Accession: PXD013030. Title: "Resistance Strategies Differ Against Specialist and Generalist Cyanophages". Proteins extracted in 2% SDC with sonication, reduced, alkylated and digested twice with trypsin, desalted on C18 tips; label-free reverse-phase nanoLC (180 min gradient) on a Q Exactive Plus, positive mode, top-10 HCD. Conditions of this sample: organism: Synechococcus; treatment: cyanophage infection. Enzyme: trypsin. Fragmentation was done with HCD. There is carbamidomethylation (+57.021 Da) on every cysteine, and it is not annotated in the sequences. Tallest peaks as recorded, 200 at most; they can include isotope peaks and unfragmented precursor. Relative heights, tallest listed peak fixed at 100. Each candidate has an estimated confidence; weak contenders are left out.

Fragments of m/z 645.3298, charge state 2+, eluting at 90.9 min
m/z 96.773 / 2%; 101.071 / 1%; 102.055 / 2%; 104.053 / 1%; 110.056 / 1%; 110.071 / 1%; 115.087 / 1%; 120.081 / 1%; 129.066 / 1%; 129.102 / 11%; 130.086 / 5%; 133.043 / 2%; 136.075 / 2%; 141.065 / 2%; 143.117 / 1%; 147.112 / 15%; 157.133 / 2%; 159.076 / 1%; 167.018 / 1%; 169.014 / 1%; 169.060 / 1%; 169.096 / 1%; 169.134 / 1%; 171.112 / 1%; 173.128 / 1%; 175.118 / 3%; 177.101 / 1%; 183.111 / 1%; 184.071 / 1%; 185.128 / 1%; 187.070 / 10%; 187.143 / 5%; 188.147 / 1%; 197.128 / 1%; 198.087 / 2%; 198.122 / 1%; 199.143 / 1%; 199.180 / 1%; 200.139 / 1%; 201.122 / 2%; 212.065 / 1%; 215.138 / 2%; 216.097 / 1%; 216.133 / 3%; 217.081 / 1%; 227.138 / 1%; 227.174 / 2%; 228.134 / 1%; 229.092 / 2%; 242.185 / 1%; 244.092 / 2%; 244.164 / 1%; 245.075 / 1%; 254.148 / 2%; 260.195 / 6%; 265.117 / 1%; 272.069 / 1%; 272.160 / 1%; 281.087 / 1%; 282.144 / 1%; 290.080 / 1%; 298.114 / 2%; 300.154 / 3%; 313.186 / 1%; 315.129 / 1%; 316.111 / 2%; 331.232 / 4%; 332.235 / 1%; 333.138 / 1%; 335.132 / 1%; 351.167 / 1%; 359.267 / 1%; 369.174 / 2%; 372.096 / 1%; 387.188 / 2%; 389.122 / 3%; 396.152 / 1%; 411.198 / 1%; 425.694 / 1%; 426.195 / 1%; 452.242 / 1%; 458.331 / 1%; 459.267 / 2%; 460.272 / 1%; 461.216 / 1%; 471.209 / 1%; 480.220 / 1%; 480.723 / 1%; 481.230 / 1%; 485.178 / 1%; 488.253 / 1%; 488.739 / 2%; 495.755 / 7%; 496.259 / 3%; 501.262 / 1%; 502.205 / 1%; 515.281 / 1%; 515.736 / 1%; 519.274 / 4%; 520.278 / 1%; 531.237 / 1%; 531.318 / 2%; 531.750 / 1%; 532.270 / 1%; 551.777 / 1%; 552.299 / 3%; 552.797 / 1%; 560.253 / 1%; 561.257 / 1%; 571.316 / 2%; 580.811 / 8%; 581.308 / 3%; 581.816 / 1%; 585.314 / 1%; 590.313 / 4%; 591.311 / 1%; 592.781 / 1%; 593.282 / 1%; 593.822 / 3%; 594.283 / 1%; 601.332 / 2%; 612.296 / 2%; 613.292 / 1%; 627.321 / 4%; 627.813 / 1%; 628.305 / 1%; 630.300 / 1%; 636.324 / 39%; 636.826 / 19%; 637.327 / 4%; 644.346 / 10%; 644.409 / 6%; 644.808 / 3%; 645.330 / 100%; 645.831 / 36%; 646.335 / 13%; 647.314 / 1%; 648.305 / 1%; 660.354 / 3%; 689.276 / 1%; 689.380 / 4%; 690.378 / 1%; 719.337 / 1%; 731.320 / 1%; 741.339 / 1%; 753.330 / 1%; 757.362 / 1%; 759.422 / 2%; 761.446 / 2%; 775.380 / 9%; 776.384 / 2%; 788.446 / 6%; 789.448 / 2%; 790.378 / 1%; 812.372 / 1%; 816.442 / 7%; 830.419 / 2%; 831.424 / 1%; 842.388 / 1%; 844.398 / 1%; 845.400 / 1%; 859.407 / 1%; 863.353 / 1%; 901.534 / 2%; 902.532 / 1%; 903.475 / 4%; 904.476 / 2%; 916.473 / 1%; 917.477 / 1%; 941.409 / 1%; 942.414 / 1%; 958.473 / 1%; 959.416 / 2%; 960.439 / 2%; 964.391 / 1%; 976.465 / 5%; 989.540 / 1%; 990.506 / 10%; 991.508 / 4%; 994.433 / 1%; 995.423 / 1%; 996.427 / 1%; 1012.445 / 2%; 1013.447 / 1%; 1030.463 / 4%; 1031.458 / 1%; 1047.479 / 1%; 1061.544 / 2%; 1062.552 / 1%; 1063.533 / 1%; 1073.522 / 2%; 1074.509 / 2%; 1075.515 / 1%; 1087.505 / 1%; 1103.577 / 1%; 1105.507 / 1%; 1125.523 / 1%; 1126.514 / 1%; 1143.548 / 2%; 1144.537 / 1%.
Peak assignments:
y1+: 147.112
y2+: 260.195
y3+: 331.232
y6+: 660.354
y7+: 775.380
y8+: 903.475
y8++: 452.242
y9+: 990.506
y9++: 495.755
y10++: 552.299
y11++: 580.811
b2+: 187.070
b3+: 300.154
b4+: 387.188
b5+: 515.281
b6+: 630.300
b9++: 480.220
b10+: 1030.463
b10++: 515.736
b11+: 1143.548
y1-H2O+: 129.102
y1-NH3+: 130.086
y2-H2O+: 242.185
y7-H2O+: 757.362
b2-H2O+: 169.060
b3-H2O+: 282.144
b4-H2O+: 369.174
b6-H2O+: 612.296
b7-H2O+: 741.339
b8-H2O+: 812.372
b9-H2O+: 941.409
b9-H2O++: 471.209
b10-H2O+: 1012.445
a1+: 102.055
a2+: 159.076
a3+: 272.160
precursor-H2O++: 636.324
precursor++: 645.330
internal-GI-CO: 143.117
internal-AL-CO: 157.133
internal-GI: 171.112
internal-IS-CO: 173.128
internal-IS-H2O: 183.111
internal-AL: 185.128
internal-SK-H2O: 198.122
internal-IS: 201.122
internal-SK: 216.133
internal-DE-CO: 217.081
internal-DE: 245.075
internal-DEA: 316.111
y3+ isotope: 332.235
b9++ isotope: 480.723
y9++ isotope: 496.259
y10++ isotope: 552.797
y11++ isotope: 581.308
precursor-H2O++ isotope: 636.826
precursor-H2O++ 2nd isotope: 637.327
precursor++ isotope: 645.831
precursor++ 2nd isotope: 646.335
y7+ isotope: 776.384
y8+ isotope: 904.476
b9-H2O+ isotope: 942.414
y9+ isotope: 991.508
b10-H2O+ isotope: 1013.447
b10+ isotope: 1031.458
Proposed sequence: EGISKDEAEALK
P(correct): 0.99
Competing matches: none close
Mods: none; Bonds covered: 9 of 11